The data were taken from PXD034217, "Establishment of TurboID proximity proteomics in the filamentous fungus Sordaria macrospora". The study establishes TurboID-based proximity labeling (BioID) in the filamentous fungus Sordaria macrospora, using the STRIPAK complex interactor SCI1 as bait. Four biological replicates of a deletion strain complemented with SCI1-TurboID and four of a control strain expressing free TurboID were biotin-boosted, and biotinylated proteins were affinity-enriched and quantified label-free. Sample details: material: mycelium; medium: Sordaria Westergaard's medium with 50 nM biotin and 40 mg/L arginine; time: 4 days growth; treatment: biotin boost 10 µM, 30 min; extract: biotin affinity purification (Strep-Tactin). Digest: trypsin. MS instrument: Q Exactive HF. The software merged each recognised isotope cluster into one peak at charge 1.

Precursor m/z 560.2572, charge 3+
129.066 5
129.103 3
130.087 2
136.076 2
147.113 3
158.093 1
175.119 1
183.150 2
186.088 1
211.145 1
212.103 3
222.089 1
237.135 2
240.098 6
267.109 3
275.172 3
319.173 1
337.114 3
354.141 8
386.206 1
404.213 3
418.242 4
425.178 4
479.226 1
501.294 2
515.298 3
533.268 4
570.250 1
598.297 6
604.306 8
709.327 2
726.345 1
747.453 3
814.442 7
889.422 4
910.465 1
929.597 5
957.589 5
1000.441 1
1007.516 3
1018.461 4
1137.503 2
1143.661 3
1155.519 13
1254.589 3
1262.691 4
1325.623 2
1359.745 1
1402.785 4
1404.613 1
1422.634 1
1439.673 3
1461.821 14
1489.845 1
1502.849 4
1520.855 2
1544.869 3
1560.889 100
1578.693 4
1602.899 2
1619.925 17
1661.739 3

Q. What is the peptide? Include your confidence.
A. (pyro)-QQNAVHEYQGHEGAK
Probability: 0.99

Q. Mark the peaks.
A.
y(1): 147.113
y(3): 275.172
y(4): 404.213
y(6): 598.297
y(7): 726.345
y(8): 889.422
y(9): 1018.461
y(10): 1155.519
y(11): 1254.589
y(12): 1325.623
y(13): 1439.673
b(2): 240.098
b(3): 354.141
b(4): 425.178
y(1)-H2O: 129.103
y(1)-NH3: 130.087
y(4)-H2O: 386.206
y(7)-NH3: 709.327
y(9)-H2O: 1000.441
y(10)-H2O: 1137.503
y(13)-NH3: 1422.634
b(2)-H2O: 222.089
b(3)-NH3: 337.114
a(2): 212.103
Imm-Y: 136.076